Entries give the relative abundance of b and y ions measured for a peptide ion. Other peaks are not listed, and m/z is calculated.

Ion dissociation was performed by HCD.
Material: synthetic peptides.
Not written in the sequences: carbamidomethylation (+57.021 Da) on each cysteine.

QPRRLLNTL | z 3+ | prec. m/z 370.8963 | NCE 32
132.102; 0.416 "y1"
233.150; 0.088 "y2"
269.664; 0.159 "b4^2+"
326.206; 0.109 "b5^2+"
365.235; 0.086 "y6^2+"
382.748; 0.308 "b6^2+"
439.770; 1.000 "b7^2+"
460.277; 0.089 "y4"
490.293; 0.150 "b8^2+"
491.811; 0.024 "y8^2+"
729.462; 0.030 "y6"

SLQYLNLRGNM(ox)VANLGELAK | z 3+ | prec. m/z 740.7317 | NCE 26
147.113; 0.013 "y1"
201.123; 0.251 "b2"
218.150; 0.053 "y2"
329.182; 0.239 "b3"
331.234; 0.028 "y3"
492.245; 0.100 "b4"
517.298; 0.075 "y5"
605.329; 0.036 "b5"
630.382; 0.034 "y6"
653.832; 0.036 "b11^2+"
694.869; 0.112 "y13^2+"
703.366; 0.013 "b12^2+"
744.425; 0.116 "y7"
751.411; 0.136 "y14^2+"
808.433; 0.453 "y15^2+"
815.462; 0.170 "y8"
864.975; 0.622 "y16^2+"
914.531; 0.195 "y9"
946.507; 1.000 "y17^2+"
1002.023; 0.146 "b18^2+"
1010.536; 0.587 "y18^2+"
1232.630; 0.013 "y12"

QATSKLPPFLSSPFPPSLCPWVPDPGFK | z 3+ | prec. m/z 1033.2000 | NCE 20
147.113; 0.015 "y1"
200.103; 0.017 "b2"
282.145; 0.008 "y5^2+"
294.181; 0.007 "y2"
301.151; 0.010 "b3"
448.255; 0.393 "y4"
485.771; 0.006 "b9^2+"
516.278; 0.028 "b5"
521.771; 0.045 "y9^2+"
542.313; 0.030 "b10^2+"
563.282; 0.008 "y5"
585.830; 0.015 "b11^2+"
601.787; 0.037 "y10^2+"
629.346; 0.162 "b12^2+"
629.362; 0.162 "b6"
660.335; 0.461 "y6"
677.872; 0.027 "b13^2+"
726.414; 0.021 "b7"
751.406; 0.131 "b14^2+"
759.404; 0.048 "y7"
798.898; 1.000 "y14^2+"
872.432; 0.013 "y15^2+"
891.975; 0.029 "b17^2+"
920.958; 0.252 "y16^2+"
948.517; 0.056 "b18^2+"
964.474; 0.064 "y17^2+"
970.536; 0.028 "b9"
1007.990; 0.040 "y18^2+"
1028.532; 0.131 "b19^2+"
1042.536; 0.151 "y9"
1064.532; 0.017 "y19^2+"
1083.620; 0.049 "b10"
1186.593; 0.014 "y21^2+"
1202.566; 0.075 "y10"
1219.632; 0.194 "b22^2+"
1235.119; 0.092 "y22^2+"
1257.684; 0.129 "b12"
1291.661; 0.015 "y23^2+"
1315.650; 0.026 "y11"
1325.672; 0.045 "b24^2+"
1402.682; 0.011 "y12"
1402.709; 0.011 "b26^2+"
1449.749; 0.016 "y26^2+"
1499.735; 0.062 "y13"
1501.805; 0.192 "b14"
1596.788; 0.146 "y14"
1743.856; 0.017 "y15"
1840.909; 0.034 "y16"
1896.027; 0.009 "b18"

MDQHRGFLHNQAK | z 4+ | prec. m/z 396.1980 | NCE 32
147.113; 0.944 "y1"
218.150; 0.585 "y2"
247.075; 0.159 "b2"
299.159; 0.571 "y5^2+"
346.208; 0.183 "y3"
355.701; 0.083 "y6^2+"
403.220; 0.269 "y10^3+"
412.861; 0.205 "b10^3+"
436.695; 0.163 "b7^2+"
445.906; 0.074 "y11^3+"
457.746; 0.048 "y8^2+"
460.251; 1.000 "y4"
484.248; 0.520 "y12^3+"
493.237; 0.177 "b8^2+"
535.796; 0.105 "y9^2+"
597.310; 0.692 "y5"
604.326; 0.480 "y10^2+"
618.788; 0.090 "b10^2+"
710.394; 0.120 "y6"
872.383; 0.156 "b7"
914.484; 0.047 "y8"
985.467; 0.110 "b8"

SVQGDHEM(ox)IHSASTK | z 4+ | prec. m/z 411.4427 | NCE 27
147.113; 0.541 "y1"
187.108; 1.000 "b2"
315.664; 0.244 "y6^2+"
386.185; 0.248 "y10^3+"
424.528; 0.242 "y11^3+"
443.535; 0.788 "y12^3+"
493.262; 0.682 "y5"
578.774; 0.529 "y10^2+"
630.321; 0.281 "y6"
636.288; 0.222 "y11^2+"
664.799; 0.376 "y12^2+"

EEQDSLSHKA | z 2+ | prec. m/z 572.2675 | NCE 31
218.150; 0.792 "y2"
259.092; 0.381 "b2"
355.209; 0.590 "y3"
442.241; 0.898 "y4"
555.325; 0.367 "y5"
642.357; 0.513 "y6"
757.384; 1.000 "y7"
885.442; 0.854 "y8"

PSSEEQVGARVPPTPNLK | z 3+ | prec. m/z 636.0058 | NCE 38
147.113; 0.575 "y1"
185.092; 0.515 "b2"
260.197; 0.535 "y2"
272.124; 0.095 "b3"
374.240; 0.148 "y3"
401.167; 0.127 "b4"
471.293; 1.000 "y4"
521.252; 0.193 "b10^2+"
530.209; 0.092 "b5"
570.786; 0.200 "b11^2+"
575.341; 0.100 "y11^2+"
619.312; 0.104 "b12^2+"
624.875; 0.067 "y12^2+"
658.268; 0.106 "b6"
669.393; 0.099 "y6"
688.904; 0.128 "y13^2+"
718.362; 0.097 "b14^2+"
753.425; 0.101 "y14^2+"
766.446; 0.652 "y7"
817.947; 0.041 "y15^2+"
861.463; 0.139 "y16^2+"
865.514; 0.051 "y8"
904.979; 0.295 "y17^2+"
1021.615; 0.118 "y9"
1041.496; 0.081 "b10"
1092.652; 0.052 "y10"
1140.564; 0.116 "b11"
1149.674; 0.508 "y11"
1248.742; 0.207 "y12"
1376.801; 0.036 "y13"
1435.718; 0.035 "b14"

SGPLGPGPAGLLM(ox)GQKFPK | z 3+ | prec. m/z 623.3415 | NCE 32
147.113; 0.740 "y1"
242.114; 0.682 "b3"
244.166; 1.000 "y2"
355.198; 0.266 "b4"
391.234; 0.248 "y3"
412.219; 0.138 "b5"
566.293; 0.321 "b7"
651.866; 0.248 "y12^2+"
680.376; 0.158 "y13^2+"
704.409; 0.382 "y6"
728.903; 0.833 "y14^2+"
734.383; 0.179 "b9"
757.413; 0.803 "y15^2+"
791.405; 0.356 "b10"
812.929; 0.140 "b17^2+"
851.444; 0.414 "y7"
904.489; 0.280 "b11"
964.528; 0.255 "y8"

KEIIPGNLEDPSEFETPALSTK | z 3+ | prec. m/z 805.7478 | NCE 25
147.113; 0.027 "y1"
248.160; 0.057 "y2"
258.145; 0.117 "b2"
308.687; 0.036 "y6^2+"
335.193; 0.166 "y3"
359.211; 0.015 "y7^2+"
371.229; 0.141 "b3"
376.719; 0.021 "b7^2+"
433.261; 0.017 "b8^2+"
448.277; 0.050 "y4"
484.313; 1.000 "b4"
497.266; 0.049 "y9^2+"
519.314; 0.019 "y5"
555.295; 0.018 "b10^2+"
561.787; 0.011 "y10^2+"
581.366; 0.028 "b5"
603.822; 0.026 "b11^2+"
605.304; 0.007 "y11^2+"
616.366; 0.404 "y6"
638.387; 0.014 "b6"
647.338; 0.020 "b12^2+"
653.830; 0.530 "y12^2+"
711.343; 0.093 "y13^2+"
711.859; 0.109 "b13^2+"
717.414; 0.313 "y7"
752.430; 0.116 "b7"
775.865; 0.009 "y14^2+"
785.393; 0.041 "b14^2+"
832.407; 0.018 "y15^2+"
846.457; 0.262 "y8"
849.915; 0.032 "b15^2+"
865.514; 0.063 "b8"
900.439; 0.027 "b16^2+"
917.939; 0.007 "y17^2+"
948.965; 0.018 "b17^2+"
966.465; 0.410 "y18^2+"
984.483; 0.010 "b18^2+"
993.525; 0.296 "y9"
994.557; 0.255 "b9"
1023.007; 0.027 "y19^2+"
1109.584; 0.285 "b10"
1122.568; 0.082 "y10"
1209.600; 0.065 "y11"
1293.668; 0.030 "b12"
1306.652; 0.174 "y12"
1421.679; 0.058 "y13"
1422.711; 0.095 "b13"
1550.722; 0.014 "y14"

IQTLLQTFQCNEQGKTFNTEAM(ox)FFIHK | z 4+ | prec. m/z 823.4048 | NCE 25
147.113; 0.088 "y1"
242.150; 1.000 "b2"
284.172; 0.161 "y2"
343.198; 0.439 "b3"
397.256; 0.056 "y3"
455.236; 0.057 "y7^2+"
456.282; 0.260 "b4"
544.324; 0.060 "y4"
569.366; 0.126 "b5"
570.281; 0.045 "y9^2+"
627.303; 0.031 "y10^2+"
691.393; 0.079 "y5"
697.424; 0.068 "b6"
700.837; 0.051 "y11^2+"
740.007; 0.045 "y18^3+"
782.693; 0.099 "y19^3+"
798.472; 0.060 "b7"
815.408; 0.178 "y13^2+"
831.716; 0.144 "y20^3+"
838.428; 0.106 "y6"
843.919; 0.139 "y14^2+"
865.398; 0.201 "y21^3+"
909.465; 0.197 "y7"
945.540; 0.040 "b8"
945.779; 0.333 "y23^3+"
983.474; 0.162 "y24^3+"
1017.156; 0.411 "y25^3+"
1019.507; 0.069 "b17^2+"
1029.491; 0.106 "y17^2+"
1038.508; 0.054 "y8"
1109.506; 0.173 "y18^2+"
1173.536; 0.140 "y19^2+"
1247.070; 0.099 "y20^2+"
1253.598; 0.050 "y10"
1297.594; 0.122 "y21^2+"
1361.623; 0.040 "y22^2+"

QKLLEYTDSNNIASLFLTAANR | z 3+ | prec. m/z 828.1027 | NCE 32
175.119; 0.140 "y1"
257.161; 0.070 "b2"
289.162; 0.055 "y2"
360.199; 0.175 "y3"
370.245; 0.089 "b3"
431.236; 0.281 "y4"
483.329; 0.051 "b4"
532.284; 0.645 "y5"
596.796; 0.050 "b10^2+"
612.372; 0.058 "b5"
645.368; 0.640 "y6"
653.817; 0.196 "b11^2+"
710.359; 0.083 "b12^2+"
792.436; 1.000 "y7"
876.483; 0.038 "b7"
905.520; 0.245 "y8"
991.509; 0.049 "b8"
992.552; 0.701 "y9"
1063.589; 0.989 "y10"
1078.542; 0.034 "b9"
1176.674; 0.072 "y11"
1192.584; 0.072 "b10"
1306.627; 0.090 "b11"

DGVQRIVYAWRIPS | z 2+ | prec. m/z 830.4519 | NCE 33
203.103; 0.162 "y2"
272.124; 0.036 "b3"
316.187; 0.030 "y3"
400.183; 0.019 "b4"
472.288; 0.017 "y4"
556.284; 0.043 "b5"
672.862; 0.265 "b11^2+"
694.893; 0.019 "y11^2+"
729.404; 0.131 "y6"
768.436; 0.026 "b7"
772.938; 1.000 "y13^2+"
777.931; 0.025 "b13^2+"
892.468; 0.055 "y7"
931.500; 0.036 "b8"
991.536; 0.083 "y8"
1002.537; 0.073 "b9"
1104.620; 0.064 "y9"
1188.616; 0.019 "b10"

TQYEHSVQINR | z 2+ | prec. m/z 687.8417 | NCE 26
175.119; 0.096 "y1"
230.114; 0.716 "b2"
289.162; 0.131 "y2"
393.177; 0.229 "b3"
402.246; 0.126 "y3"
427.236; 0.199 "y7^2+"
487.222; 0.011 "b8^2+"
491.757; 0.072 "y8^2+"
522.219; 0.159 "b4"
530.305; 0.292 "y4"
573.289; 1.000 "y9^2+"
629.373; 0.235 "y5"
637.318; 0.140 "y10^2+"
659.278; 0.284 "b5"
716.405; 0.751 "y6"
746.310; 0.130 "b6"
845.379; 0.106 "b7"
853.464; 0.791 "y7"
973.437; 0.103 "b8"
982.506; 0.439 "y8"
1086.521; 0.100 "b9"
1145.570; 0.743 "y9"
1200.564; 0.064 "b10"